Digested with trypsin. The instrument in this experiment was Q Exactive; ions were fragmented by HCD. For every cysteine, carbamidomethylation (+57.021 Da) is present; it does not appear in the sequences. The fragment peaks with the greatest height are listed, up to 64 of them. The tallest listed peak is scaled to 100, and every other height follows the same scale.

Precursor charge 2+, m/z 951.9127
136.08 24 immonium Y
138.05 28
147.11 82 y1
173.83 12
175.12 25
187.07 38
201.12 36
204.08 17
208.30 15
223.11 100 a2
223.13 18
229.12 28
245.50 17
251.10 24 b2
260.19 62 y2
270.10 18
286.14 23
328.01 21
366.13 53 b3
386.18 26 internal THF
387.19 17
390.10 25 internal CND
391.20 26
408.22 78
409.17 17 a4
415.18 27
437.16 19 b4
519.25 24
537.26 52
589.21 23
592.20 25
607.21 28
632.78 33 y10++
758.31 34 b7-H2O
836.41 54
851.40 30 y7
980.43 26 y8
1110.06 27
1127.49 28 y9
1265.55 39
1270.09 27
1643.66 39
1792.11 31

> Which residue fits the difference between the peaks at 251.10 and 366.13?
The residue matching the gap of 115.03 is aspartate (D), residue mass 115.03.

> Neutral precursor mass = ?
By the relation M = (m/z − 1.00728) × 2, M is 1901.811 Da.

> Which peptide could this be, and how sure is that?
SYDATTHFETTCNDIK
Certainty: very strong, 99%